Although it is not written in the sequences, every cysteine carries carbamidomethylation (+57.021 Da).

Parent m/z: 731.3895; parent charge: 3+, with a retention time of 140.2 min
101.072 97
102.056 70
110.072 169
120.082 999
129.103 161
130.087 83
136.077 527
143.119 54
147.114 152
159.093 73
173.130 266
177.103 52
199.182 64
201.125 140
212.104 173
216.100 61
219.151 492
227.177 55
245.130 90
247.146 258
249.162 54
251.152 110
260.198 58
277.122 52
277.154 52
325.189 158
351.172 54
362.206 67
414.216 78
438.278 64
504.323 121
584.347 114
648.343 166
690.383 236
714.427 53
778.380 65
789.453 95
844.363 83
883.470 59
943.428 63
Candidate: FVVTANDVIHSFTIPSLGM(+15.99)K
Probability: 60%
Competing matches: other (40%)
Explained peaks:
110.072  H immonium
120.082  F immonium
129.103  y1-H2O
130.087  y1-NH3
147.114  y1
173.130  int VT-CO
201.125  int VT
219.151  a2
247.146  b2
251.152  int IH
277.122  y2-NH3
351.172  y3
362.206  int FTI
648.343  y6

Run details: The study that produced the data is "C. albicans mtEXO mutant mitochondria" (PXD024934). In terms of species, the sample is from Candida albicans. Enzymatic digestion was performed using trypsin. Note that the data were acquired on LTQ Orbitrap Elite with HCD fragmentation.